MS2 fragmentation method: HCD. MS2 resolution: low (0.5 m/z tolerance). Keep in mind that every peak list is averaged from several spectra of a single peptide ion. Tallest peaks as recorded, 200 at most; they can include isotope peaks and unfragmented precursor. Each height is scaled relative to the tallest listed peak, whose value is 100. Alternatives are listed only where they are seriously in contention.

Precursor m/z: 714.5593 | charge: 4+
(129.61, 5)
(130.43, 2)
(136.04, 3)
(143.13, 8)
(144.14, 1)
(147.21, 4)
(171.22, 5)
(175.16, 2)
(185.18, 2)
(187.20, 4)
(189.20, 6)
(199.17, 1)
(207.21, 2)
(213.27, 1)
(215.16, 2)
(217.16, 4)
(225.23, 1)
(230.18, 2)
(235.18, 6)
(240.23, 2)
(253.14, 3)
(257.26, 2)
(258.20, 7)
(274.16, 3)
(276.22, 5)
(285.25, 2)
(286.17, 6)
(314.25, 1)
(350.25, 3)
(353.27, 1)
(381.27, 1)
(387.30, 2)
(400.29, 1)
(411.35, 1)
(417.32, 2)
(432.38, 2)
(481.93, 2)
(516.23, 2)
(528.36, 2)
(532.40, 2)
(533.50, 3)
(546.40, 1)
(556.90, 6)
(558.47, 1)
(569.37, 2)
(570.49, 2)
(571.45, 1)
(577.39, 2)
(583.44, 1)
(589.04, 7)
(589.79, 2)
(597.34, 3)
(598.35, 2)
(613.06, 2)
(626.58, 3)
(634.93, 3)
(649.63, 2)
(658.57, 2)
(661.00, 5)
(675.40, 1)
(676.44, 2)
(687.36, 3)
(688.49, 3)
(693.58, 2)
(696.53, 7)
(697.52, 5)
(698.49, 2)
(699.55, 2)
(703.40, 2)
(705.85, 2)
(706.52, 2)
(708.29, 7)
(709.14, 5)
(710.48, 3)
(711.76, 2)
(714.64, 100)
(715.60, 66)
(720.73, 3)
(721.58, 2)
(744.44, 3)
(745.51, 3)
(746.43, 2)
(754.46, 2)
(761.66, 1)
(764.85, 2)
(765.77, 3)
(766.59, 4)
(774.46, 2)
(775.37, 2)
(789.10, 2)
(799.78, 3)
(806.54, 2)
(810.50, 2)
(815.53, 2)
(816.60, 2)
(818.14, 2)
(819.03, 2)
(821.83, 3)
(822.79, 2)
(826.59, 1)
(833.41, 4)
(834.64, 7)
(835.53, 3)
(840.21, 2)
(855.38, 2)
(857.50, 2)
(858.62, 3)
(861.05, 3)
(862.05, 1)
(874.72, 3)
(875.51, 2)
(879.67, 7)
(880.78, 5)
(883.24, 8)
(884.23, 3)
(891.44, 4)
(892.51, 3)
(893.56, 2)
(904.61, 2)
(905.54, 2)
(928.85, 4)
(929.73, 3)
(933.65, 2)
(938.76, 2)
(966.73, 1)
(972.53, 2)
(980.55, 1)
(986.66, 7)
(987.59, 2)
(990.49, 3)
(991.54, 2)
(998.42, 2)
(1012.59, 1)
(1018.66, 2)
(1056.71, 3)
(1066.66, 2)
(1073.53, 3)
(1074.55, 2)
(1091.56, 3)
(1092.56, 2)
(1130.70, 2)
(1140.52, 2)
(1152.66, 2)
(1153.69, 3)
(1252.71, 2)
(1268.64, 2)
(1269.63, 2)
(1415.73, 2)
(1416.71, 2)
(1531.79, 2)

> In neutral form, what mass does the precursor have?
First m/z − 1.00728, then × 4: 2854.208 Da.

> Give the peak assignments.
147.21 (y1) | 276.22 (y2) | 533.50 (y4) | 696.53 (y5) | 833.41 (y6) | 980.55 (y7) | 1140.52 (y8) | 1268.64 (y10) | 1415.73 (y11) | 765.77 (y12^2) | 834.64 (y13^2) | 556.90 (y13^3) | 883.24 (y14^2) | 933.65 (y15^2) | 1056.71 (y17^2) | 799.78 (y19^3) | 217.16 (b2) | 274.16 (b3) | 597.34 (b6) | 744.44 (b7) | 891.44 (b8) | 990.49 (b9) | 1091.56 (b10) | 546.40 (b10^2) | 858.62 (b16^2) | 938.76 (b17^2) | 199.17 (b2-18) | 972.53 (b9-18) | 189.20 (a2) | 710.48 (prec-18^4) | 136.04 (Y immonium) | 892.51 (b8+i) | 991.54 (b9+i) | 1092.56 (b10+i) | 1269.63 (y10+i) | 1416.71 (y11+i)

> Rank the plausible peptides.
SEGADHFFVTPHDFGAC(cam)FHYQEEK [0.99]